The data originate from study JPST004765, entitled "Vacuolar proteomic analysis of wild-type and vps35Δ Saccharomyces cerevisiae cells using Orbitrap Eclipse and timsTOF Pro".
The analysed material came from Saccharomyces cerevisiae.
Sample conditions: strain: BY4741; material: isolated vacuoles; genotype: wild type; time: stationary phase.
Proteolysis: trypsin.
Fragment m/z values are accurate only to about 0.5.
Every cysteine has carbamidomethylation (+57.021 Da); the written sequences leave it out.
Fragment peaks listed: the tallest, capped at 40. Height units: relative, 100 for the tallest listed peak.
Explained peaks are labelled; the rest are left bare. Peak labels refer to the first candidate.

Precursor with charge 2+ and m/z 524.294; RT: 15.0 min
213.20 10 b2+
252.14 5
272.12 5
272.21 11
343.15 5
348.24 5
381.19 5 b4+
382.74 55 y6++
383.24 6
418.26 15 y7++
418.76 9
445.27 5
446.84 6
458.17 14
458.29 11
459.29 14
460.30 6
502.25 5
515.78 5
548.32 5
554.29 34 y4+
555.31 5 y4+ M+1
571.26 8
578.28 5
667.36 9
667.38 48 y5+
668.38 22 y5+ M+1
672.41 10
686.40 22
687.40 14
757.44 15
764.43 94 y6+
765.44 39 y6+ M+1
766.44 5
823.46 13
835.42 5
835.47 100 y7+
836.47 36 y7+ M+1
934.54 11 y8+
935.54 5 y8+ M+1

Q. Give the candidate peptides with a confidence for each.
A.
#1 IVAPLTDRY | 99%

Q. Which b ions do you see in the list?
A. b2 and b4.

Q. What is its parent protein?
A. Protein YOP1 (YOP1, Q12402), residues 143 to 151.

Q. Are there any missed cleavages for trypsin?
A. 1, on the C-terminal side of R8.

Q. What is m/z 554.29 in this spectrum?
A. For m/z 554.29, the assignment is y4+: the last 4 residues (TDRY), charge 1+.